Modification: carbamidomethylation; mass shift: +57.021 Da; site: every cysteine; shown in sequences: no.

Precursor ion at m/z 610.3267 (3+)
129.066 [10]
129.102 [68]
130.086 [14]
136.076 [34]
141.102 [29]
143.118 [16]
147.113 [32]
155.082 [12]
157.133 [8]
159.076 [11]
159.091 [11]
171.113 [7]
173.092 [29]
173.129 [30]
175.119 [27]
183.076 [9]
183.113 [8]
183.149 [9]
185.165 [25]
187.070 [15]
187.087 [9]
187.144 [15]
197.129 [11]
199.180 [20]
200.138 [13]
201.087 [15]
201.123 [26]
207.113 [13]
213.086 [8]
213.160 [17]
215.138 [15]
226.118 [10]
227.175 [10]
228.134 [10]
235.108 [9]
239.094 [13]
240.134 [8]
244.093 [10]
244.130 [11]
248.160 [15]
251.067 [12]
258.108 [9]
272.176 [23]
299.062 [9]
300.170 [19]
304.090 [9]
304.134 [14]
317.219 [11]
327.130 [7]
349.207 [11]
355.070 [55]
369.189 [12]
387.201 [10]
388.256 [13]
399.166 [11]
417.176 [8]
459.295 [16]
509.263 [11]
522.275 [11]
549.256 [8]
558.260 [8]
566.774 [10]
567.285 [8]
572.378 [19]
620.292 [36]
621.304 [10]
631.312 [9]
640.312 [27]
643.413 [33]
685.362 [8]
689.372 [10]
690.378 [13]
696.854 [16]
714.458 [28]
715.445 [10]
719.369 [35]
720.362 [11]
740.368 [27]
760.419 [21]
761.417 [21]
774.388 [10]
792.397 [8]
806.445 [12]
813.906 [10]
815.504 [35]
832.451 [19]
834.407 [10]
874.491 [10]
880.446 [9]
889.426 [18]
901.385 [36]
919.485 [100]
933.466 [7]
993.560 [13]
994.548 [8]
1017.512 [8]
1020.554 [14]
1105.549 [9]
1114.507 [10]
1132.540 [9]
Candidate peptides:
1) AGEEEKQEITAAIAAGLK: 0.99
Modifications: none
Formula: C78H133N21O29
Calculated monoisotopic mass: 1827.9578 Da
Bond coverage: 11 of 17
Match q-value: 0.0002
Ions assigned:
- b2, 129.07
- y1-H2O, 129.10
- y1-NH3, 130.09
- y1, 147.11
- b3, 258.11
- y3, 317.22
- y4, 388.26
- y5, 459.30
- b10-H2O++, 549.26
- b10++, 558.26
- y6, 572.38
- b12-H2O++, 620.29
- y7, 643.41
- y8, 714.46
- y9, 815.50
- b8, 901.39

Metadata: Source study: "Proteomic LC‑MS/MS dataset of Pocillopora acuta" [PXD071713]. Sampled organism(s): Pocillopora acuta. The sample: material: whole larvae (pool of 10); time: planula larva. Proteolysis: trypsin. The instrument in this experiment was Q Exactive HF; ions were fragmented by HCD.